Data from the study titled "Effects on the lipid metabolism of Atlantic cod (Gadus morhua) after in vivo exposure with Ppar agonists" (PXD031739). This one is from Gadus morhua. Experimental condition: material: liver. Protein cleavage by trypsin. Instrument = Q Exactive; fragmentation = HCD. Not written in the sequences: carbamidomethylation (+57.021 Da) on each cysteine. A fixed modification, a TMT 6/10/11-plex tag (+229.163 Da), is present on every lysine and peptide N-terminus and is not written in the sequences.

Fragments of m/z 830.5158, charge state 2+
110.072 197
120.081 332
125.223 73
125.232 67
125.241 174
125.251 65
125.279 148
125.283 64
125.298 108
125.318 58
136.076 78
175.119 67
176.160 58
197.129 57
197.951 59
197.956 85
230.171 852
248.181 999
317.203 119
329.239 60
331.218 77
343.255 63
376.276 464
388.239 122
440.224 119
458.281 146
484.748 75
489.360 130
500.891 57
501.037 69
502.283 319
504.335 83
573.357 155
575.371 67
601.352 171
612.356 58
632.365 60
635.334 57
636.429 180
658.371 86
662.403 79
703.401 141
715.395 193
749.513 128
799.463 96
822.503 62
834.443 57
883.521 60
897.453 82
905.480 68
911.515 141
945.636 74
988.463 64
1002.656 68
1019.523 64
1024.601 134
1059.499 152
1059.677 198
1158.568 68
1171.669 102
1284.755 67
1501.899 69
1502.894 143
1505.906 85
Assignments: y1+ 376.276 | y2+ 489.360 | y3+ 636.429 | y4+ 749.513 | y6+ 945.636 | y7+ 1002.656 | y8+ 1059.677 | b1+ 317.203 | b2+ 388.239 | b3+ 502.283 | b4+ 601.352 | b5+ 658.371 | b6+ 715.395 | b8+ 911.515 | b9+ 1024.601 | b10+ 1171.669 | b11+ 1284.755 | a4+ 573.357 | a8+ 883.521 | immonium F 120.081 | cleaved tag 230.171
Interpretation: SANVGGPVLFLK, 99%
Modified residues: only the fixed ones
Molecular formula: C72[13C]8H132N16[15N]2O19
Monoisotopic mass: 1659.0125 Da
Share of listed intensity explained: 47%
Bond coverage: 10 of 11
Protein: TIR domain-containing protein (tlr3, A0A8C5BE82)
Residues: 559-570
Organism: Gadus morhua